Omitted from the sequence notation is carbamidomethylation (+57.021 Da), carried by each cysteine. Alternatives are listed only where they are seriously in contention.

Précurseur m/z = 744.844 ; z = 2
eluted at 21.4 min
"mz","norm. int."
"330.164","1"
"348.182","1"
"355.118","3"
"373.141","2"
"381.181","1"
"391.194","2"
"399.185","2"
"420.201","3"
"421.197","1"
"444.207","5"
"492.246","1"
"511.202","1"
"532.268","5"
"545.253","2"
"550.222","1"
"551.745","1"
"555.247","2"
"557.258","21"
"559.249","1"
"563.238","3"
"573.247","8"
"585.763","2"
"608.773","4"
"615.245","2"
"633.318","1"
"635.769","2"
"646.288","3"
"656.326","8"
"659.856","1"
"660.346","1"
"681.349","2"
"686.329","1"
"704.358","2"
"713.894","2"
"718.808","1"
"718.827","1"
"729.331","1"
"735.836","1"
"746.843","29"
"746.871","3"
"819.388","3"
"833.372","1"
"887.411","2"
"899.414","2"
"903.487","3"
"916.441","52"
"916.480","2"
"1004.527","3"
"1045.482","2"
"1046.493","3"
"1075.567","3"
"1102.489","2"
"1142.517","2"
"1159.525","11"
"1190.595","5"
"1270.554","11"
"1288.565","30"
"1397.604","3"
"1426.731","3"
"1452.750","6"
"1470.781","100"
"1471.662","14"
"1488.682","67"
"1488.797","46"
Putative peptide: TVENEPYVHNMR (prob. 0.99)
Theoretical neutral mass: 1487.6827 Da; Intensity explained: 45%; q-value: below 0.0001; Protein match: Alpha-2-macroglobulin-like (LOC116038854, A0A8C9Y2E2); Protein positions: 423-434; Observed mass: 1487.673 Da
Fragment ions: b3+ at 330.164, y3+ at 420.201, b4+ at 444.207, a5+ at 545.253, y4+ at 557.258, b5+ at 573.247, y5+ at 656.326, precursor-H2O++ at 735.836, y6+ at 819.388, y7-NH3+ at 899.414, y7+ at 916.441, y8+ at 1045.482, y8+ 13C at 1046.493, y9+ at 1159.525, y10-H2O+ at 1270.554, y10+ at 1288.565, precursor+ at 1488.682

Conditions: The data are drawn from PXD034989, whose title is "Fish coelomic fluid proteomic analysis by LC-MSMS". Whole fluids stacked on NuPAGE gel and in-gel trypsin digested; HPLC fractions digested in solution. nanoLC on Aurora C18 column with 120 min (fluids) or 40 min (fractions) gradient, timsTOF Pro PASEF DDA. enzyme=trypsin. The instrument used was timsTOF Pro.